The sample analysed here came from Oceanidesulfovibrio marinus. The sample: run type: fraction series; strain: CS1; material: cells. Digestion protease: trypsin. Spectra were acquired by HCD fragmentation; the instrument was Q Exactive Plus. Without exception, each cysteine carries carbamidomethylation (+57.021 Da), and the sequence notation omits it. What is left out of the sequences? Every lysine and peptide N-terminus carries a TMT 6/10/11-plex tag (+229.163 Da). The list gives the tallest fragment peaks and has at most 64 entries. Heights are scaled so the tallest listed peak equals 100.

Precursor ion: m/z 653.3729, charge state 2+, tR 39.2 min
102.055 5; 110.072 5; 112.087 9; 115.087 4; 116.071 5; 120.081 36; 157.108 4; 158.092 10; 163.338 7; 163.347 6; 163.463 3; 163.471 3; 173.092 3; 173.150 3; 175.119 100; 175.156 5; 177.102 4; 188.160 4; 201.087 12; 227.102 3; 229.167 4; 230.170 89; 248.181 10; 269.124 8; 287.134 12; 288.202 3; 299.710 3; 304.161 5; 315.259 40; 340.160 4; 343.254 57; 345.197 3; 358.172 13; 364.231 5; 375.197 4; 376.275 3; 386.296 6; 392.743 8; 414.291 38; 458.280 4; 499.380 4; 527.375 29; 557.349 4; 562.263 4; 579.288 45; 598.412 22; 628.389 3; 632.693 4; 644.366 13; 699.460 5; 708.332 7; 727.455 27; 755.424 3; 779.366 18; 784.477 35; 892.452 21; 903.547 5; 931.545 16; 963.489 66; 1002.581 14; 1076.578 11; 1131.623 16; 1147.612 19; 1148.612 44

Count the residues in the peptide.
A total of 10 residues.

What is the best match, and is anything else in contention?
IALAEGFAER
Confidence in the match: 0.99

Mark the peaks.
102.055 (immonium E), 112.087 (immonium R-NH3), 120.081 (immonium F), 157.108 (y1-H2O), 158.092 (y1-NH3), 173.092 (internal AE-CO), 175.119 (y1), 201.087 (internal AE), 230.170 (intact tag), 287.134 (y2-NH3), 304.161 (y2), 315.259 (a1), 343.254 (b1), 358.172 (y3-NH3), 375.197 (y3), 386.296 (a2), 414.291 (b2), 499.380 (a3), 527.375 (b3), 562.263 (y5-NH3), 579.288 (y5), 598.412 (b4), 644.366 (precursor-H2O(2+)), 699.460 (a5), 708.332 (y6), 727.455 (b5), 779.366 (y7), 784.477 (b6), 892.452 (y8), 903.547 (a7), 931.545 (b7), 963.489 (y9), 1002.581 (b8), 1131.623 (b9)

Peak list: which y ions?
y1, y2, y3, y5, y6, y7, y8 and y9.

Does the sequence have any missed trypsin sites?
None.

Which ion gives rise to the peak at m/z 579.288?
The identity of the m/z 579.288 peak is y5: the last 5 residues (GFAER), charge 1+.